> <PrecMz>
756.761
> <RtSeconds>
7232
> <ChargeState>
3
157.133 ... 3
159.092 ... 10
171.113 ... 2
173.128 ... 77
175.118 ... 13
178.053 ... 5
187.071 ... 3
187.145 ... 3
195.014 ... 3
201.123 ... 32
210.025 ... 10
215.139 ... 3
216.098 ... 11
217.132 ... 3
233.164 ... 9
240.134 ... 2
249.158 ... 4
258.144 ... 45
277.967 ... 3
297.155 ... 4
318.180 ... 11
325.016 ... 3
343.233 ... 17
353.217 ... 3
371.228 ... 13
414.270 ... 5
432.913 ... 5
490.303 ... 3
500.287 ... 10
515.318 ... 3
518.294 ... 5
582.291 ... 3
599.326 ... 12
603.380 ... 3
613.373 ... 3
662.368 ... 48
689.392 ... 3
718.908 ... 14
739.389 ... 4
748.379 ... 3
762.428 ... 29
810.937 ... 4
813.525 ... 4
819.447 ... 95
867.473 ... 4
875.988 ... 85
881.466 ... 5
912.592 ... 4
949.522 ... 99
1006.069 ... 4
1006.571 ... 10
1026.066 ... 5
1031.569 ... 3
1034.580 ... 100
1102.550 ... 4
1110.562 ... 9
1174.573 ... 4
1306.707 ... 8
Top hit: TVGLFINSIPLRVQMPAAGQR [0.99]
Mods: none | Calculated mass: 2267.2572 Da | Matched intensity: 85% | Source protein: PvdL (pvdL, Q9I157)
Explained peaks:
ion	m/z
y19++	1034.580
y17++	949.522
y15++	819.447
y16++	875.988
a2	173.128
y12++	662.368
b3	258.144
b2	201.123
y14++	762.428
a4	343.233
y13++	718.908
y1	175.118
b4	371.228
y6	599.326
int(GLF)	318.180
b5-H2O	500.287
y18++ iso1	1006.571
y12-NH3	1306.707
y19-NH3++	1026.066
b5	518.294
int(PAAG)	297.155
y18++	1006.069
y15-NH3++	810.937
y16-NH3++	867.473
a5	490.303
b4-H2O	353.217
b6-H2O	613.373
b3-H2O	240.134
int(GL)	171.113

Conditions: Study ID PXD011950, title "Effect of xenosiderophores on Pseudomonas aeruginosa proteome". Material from Pseudomonas aeruginosa PAO1 was analysed. Recorded for this sample: strain: PAO1; material: cell lysate; medium: iron-starvation medium. The digest was prepared with trypsin. Data were collected on Q Exactive.